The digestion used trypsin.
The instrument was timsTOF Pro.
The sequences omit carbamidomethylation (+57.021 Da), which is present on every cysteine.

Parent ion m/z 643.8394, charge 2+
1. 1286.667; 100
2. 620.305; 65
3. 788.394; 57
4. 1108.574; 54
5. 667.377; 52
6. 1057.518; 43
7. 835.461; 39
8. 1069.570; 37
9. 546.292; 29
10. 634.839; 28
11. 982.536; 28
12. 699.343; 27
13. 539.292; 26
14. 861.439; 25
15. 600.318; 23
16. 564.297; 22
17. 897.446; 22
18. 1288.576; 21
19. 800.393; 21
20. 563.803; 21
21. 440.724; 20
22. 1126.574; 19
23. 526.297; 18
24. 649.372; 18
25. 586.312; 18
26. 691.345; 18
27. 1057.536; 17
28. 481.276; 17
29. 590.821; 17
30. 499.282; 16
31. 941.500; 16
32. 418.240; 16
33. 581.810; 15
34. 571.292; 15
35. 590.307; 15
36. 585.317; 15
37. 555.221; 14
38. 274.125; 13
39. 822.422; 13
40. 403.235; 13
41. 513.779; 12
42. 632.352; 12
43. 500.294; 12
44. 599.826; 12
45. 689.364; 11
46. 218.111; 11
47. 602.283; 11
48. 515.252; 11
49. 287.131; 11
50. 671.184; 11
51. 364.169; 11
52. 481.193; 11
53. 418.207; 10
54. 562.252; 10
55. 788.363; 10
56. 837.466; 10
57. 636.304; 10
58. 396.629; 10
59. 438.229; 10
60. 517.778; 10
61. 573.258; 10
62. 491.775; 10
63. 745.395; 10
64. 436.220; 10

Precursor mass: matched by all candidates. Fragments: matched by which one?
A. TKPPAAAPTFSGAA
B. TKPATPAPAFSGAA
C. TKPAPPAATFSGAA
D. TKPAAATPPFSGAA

Answer: B
Matching b and y ions: 9 for A, 14 for B, 9 for C and 9 for D.

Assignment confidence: very high, 99%
Peak annotations: {"218.11": "y3", "287.13": "y4-H2O", "418.24": "b9++", "481.28": "b5-H2O", "491.78": "b10++", "499.28": "b5", "563.80": "b12++", "571.29": "int(PAPAFS)", "590.31": "b13-H2O++", "602.28": "y7-H2O", "620.31": "y7", "634.84": "precursor-H2O++", "649.37": "b7-H2O", "667.38": "b7", "691.35": "y8", "788.39": "y9", "835.46": "b9", "982.54": "b10", "1057.54": "y12", "1069.57": "b11", "1108.57": "b12-H2O", "1126.57": "b12", "1286.67": "precursor"}